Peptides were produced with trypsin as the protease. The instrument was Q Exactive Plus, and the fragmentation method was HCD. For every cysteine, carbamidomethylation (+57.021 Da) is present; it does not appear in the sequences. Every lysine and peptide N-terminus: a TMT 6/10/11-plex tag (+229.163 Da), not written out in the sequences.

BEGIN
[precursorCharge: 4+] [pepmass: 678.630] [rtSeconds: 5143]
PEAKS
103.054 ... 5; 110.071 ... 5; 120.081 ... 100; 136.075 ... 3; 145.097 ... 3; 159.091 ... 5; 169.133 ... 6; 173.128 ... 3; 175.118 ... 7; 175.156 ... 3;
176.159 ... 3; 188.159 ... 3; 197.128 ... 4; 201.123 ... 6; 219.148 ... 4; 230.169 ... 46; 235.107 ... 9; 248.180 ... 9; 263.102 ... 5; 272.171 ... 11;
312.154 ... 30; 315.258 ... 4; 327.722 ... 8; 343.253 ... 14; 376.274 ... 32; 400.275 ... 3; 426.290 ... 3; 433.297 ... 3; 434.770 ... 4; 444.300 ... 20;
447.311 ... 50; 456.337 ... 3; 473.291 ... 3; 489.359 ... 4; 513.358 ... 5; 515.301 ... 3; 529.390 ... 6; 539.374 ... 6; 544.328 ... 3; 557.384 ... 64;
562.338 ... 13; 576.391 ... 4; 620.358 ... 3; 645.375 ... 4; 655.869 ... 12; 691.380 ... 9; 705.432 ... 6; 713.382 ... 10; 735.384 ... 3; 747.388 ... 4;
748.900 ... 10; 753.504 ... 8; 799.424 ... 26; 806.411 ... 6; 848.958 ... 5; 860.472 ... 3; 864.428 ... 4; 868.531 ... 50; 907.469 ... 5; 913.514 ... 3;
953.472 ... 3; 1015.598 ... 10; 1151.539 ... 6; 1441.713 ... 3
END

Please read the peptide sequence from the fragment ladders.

In neutral form, the 4+ precursor at m/z 678.630 has a mass of 2710.491 Da.

Series: y; read from: C-terminus; start: water plus a proton (19.018):
y1 376.274: +357.256 = K(+229.16)
y2 447.311: +71.037 = A
y3 562.338: +115.027 = tentatively D
y4 691.380: +129.042 = E
y5 806.411: +115.031 = D
y6 953.472: +147.061 = F
What remains between the final y ion and the whole peptide (MH+)? 1758.03 = a gap, not read here

Starting from a proton (1.007), the b series reads from the N-terminus:
b1 343.253: +342.246 = L/I with the terminal +229.16
b2 444.300: +101.047 = T
b3 557.384: +113.084 = L/I
b5 753.504: +196.120 = a gap consistent with P + V
b6 868.531: +115.027 = D
b7 1015.598: +147.067 = F

Across the two ladders, b 1015.598 to the complement of y 953.472: 743.44 = a gap, not read here

These steps get as far as LTL[196.120]DF[743.44]FDE[115.027]AK, leaving the gaps open. Each L may be isoleucine.

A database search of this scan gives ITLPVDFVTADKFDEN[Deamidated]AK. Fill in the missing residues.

196.120 Da is PV, whose residues add up to 196.121.
743.44 Da is VTADK[TMT6plex], whose residues add up to 743.438.
115.027 Da is N[Deamidated], whose residues add up to 115.027.
The peptide's calculated mass is 2710.504 Da.

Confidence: 0.99
Fragment assignments: immonium F = 120.08, internal-PV-CO = 169.13, internal-VT-CO = 173.13, internal-PV = 197.13, internal-VT = 201.12, tag ion = 230.17, internal-DF-CO = 235.11, internal-DF = 263.10, internal-PVD = 312.15, a1 = 315.26, b1 = 343.25, y1 = 376.27, b2-H2O = 426.29, b2 = 444.30, y2 = 447.31, internal-DK = 473.29, a3 = 529.39, b3-H2O = 539.37, y3-H2O = 544.33, b3 = 557.38, y3 = 562.34, internal-DKF = 620.36, internal-TADK = 645.38, y7++ = 655.87, y4 = 691.38, y8++ = 713.38, internal-DKFD = 735.38, y9++ = 748.90, b5 = 753.50, y10++ = 799.42, y5 = 806.41, y11++ = 848.96, b6 = 868.53, y6 = 953.47, b7 = 1015.60